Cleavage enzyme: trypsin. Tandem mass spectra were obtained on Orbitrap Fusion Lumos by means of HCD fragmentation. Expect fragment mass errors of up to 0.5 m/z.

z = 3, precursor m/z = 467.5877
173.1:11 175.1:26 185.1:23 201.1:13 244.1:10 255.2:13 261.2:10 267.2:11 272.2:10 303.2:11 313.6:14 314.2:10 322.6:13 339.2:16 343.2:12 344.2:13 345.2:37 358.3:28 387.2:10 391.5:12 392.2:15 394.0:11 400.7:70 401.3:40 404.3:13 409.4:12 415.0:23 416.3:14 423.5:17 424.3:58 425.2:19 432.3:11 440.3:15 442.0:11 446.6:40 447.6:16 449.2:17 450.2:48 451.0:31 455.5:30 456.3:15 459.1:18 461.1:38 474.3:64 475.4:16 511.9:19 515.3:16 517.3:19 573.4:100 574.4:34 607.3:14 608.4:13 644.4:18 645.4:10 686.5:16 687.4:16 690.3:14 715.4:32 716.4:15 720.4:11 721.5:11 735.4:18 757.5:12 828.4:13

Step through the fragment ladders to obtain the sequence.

Neutral precursor mass: 1399.741 Da, from m/z 467.5877 at charge 3+.

y ladder as read from the C-terminus, with water plus a proton (19.018) as the base:
y1 175.1: +156.1 = R
y3 345.2: +170.1 = maybe A + V, or G + L/I; order not shown
y4 474.3: +129.1 = E
y5 573.4: +99.1 = V
y6 686.5: +113.1 = L/I
y7 757.5: +71.0 = A
Intact peptide (MH+) less the final y ion: 643.2 = an unresolved gap

With a proton (1.007) as the starting point, the b ladder from the N-terminus reads:
b2 272.2: +271.2 = maybe D + R; order not shown
b3 387.2: +115.0 = D
b4 515.3: +128.1 = K/Q
b5 644.4: +129.1 = E
b6 715.4: +71.0 = A
b7 828.4: +113.0 = L/I

That gives <gap 271.2>D(K/Q)EALVE<gap 170.1>R; these steps do not settle the rest. Mass does not tell L from I, so L stands for either.

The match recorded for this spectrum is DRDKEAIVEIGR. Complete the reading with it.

DR accounts for the 271.2 gap (calc. 271.128).
IG accounts for the 170.1 gap (calc. 170.106).
Its calculated mass is 1399.742 Da, and the precursor gives 1399.741.

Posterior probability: 99%
Annotation:
- y1, 175.1
- b2, 272.2
- y3, 345.2
- b6 2+, 358.3
- b3, 387.2
- b7 2+, 415.0
- y4, 474.3
- y4 13C, 475.4
- b4, 515.3
- y5, 573.4
- y5 13C, 574.4
- b5, 644.4
- b5 13C, 645.4
- y6, 686.5
- b6, 715.4
- b6 13C, 716.4
- y7, 757.5
- b7, 828.4